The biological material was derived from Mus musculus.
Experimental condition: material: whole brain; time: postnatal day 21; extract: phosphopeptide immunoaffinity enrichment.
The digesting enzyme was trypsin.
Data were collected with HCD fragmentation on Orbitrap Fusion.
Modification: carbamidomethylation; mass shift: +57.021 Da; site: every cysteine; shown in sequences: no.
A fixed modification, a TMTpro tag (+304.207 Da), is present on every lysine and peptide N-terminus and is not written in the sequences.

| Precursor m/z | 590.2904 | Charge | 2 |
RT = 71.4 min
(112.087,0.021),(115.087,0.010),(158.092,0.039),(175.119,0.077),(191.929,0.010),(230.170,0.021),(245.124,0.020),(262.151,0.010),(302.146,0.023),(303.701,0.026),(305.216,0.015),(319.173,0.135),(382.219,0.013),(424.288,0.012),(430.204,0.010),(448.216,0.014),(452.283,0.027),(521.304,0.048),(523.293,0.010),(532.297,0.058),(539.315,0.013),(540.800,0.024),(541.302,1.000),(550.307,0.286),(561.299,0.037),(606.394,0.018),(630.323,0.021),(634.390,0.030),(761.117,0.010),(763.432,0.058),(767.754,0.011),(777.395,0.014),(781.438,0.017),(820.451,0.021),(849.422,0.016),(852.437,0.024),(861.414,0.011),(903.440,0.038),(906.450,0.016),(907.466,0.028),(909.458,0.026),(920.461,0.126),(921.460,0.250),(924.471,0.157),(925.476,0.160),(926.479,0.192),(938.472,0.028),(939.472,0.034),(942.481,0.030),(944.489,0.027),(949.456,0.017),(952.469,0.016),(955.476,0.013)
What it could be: {"FS(ph)LEGSR": "near certain"}
Modifications: phosphorylation on S2
Precursor error: +0.4 ppm
Matched intensity: 48%
Cleavages seen: 6 of 6
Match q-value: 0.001
Protein: Sodium channel protein type 2 subunit alpha (Scn2a, B1AWN6)
Position in protein: 539-545
Organism: Mus musculus
Observed mass: 1178.566 Da
Order taken from the database: none
Assignments: 112.087 [imm R-NH3] | 158.092 [y1-NH3] | 175.119 [y1] | 245.124 [y2-NH3] | 262.151 [y2] | 302.146 [y3-NH3] | 305.216 [cleaved tag] | 319.173 [y3] | 424.288 [a1] | 430.204 [y4-H2O] | 448.216 [y4] | 452.283 [b1] | 521.304 [b2-H3PO4] | 541.302 [p-H3PO4++] | 561.299 [y5] | 630.323 [y6-H3PO4] | 634.390 [b3-H3PO4] | 763.432 [b4-H3PO4] | 820.451 [b5-H3PO4] | 861.414 [b4]